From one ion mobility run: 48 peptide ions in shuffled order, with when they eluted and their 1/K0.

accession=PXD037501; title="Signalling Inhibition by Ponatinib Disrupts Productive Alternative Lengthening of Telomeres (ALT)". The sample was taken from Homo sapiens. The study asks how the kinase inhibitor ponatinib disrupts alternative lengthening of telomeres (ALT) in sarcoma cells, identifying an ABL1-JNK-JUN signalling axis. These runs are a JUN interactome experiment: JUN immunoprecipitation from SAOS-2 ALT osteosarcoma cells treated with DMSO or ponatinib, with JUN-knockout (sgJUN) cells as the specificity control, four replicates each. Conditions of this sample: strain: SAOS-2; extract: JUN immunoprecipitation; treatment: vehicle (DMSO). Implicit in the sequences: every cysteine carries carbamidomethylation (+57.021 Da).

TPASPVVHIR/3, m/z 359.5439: 20.5 min, 1/K0 0.686
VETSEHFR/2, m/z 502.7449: 10.9 min, 1/K0 0.787
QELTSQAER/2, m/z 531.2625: 11.8 min, 1/K0 0.822
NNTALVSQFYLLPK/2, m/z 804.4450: 75.9 min, 1/K0 1.014
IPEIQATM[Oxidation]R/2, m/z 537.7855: 24.7 min, 1/K0 0.809
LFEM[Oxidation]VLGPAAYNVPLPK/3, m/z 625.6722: 79.1 min, 1/K0 0.886
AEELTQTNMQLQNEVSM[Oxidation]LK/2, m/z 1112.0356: 62.4 min, 1/K0 1.163
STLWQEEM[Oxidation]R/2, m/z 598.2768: 27.0 min, 1/K0 0.853
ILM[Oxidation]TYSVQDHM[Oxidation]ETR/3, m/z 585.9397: 23.0 min, 1/K0 0.805
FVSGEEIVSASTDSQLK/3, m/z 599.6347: 51.4 min, 1/K0 0.871
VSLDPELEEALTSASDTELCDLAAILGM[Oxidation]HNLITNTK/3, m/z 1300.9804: 93.6 min, 1/K0 1.209
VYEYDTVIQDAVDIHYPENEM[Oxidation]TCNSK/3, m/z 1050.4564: 72.4 min, 1/K0 0.992
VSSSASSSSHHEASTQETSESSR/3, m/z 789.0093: 7.5 min, 1/K0 0.889
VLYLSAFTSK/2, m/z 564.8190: 57.8 min, 1/K0 0.846
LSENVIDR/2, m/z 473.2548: 22.4 min, 1/K0 0.785
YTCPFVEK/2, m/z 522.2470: 26.5 min, 1/K0 0.821
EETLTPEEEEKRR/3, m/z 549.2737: 12.5 min, 1/K0 0.760
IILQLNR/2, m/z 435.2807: 36.7 min, 1/K0 0.756
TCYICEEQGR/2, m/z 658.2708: 19.2 min, 1/K0 0.880
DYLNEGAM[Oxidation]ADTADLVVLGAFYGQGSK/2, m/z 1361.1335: 83.4 min, 1/K0 1.298
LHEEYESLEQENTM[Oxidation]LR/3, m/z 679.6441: 34.6 min, 1/K0 0.815
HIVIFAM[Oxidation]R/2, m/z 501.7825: 26.3 min, 1/K0 0.814
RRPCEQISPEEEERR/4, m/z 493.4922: 12.0 min, 1/K0 0.780
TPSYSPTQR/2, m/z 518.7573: 13.2 min, 1/K0 0.800
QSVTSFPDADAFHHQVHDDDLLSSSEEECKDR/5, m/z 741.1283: 48.9 min, 1/K0 0.942
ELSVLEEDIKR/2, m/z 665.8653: 37.7 min, 1/K0 0.936
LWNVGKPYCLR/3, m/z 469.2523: 42.2 min, 1/K0 0.721
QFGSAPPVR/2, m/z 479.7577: 21.0 min, 1/K0 0.760
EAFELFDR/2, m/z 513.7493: 54.5 min, 1/K0 0.799
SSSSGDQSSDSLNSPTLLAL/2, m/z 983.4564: 79.1 min, 1/K0 1.113
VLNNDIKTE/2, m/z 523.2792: 18.8 min, 1/K0 0.808
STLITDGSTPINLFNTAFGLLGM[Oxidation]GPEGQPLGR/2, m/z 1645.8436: 92.6 min, 1/K0 1.457
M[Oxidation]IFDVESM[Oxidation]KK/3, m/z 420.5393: 22.0 min, 1/K0 0.724
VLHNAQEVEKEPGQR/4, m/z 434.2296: 12.4 min, 1/K0 0.748
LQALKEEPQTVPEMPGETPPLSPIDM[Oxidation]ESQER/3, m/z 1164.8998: 65.5 min, 1/K0 1.050
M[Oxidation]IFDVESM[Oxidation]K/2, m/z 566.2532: 32.1 min, 1/K0 0.802
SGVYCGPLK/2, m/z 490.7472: 22.8 min, 1/K0 0.766
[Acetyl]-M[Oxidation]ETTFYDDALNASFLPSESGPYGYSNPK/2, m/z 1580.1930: 83.8 min, 1/K0 1.358
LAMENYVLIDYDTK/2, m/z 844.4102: 71.3 min, 1/K0 1.026
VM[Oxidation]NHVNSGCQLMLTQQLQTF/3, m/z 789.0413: 70.6 min, 1/K0 0.880
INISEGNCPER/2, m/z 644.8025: 20.5 min, 1/K0 0.891
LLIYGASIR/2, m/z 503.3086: 46.3 min, 1/K0 0.820
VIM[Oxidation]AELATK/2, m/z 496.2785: 22.8 min, 1/K0 0.785
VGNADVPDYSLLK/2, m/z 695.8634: 51.3 min, 1/K0 0.946
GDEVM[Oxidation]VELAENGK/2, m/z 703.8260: 30.8 min, 1/K0 0.902
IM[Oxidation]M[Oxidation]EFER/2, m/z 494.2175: 16.9 min, 1/K0 0.822
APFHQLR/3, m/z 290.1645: 12.5 min, 1/K0 0.629
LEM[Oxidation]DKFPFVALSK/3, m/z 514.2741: 58.3 min, 1/K0 0.791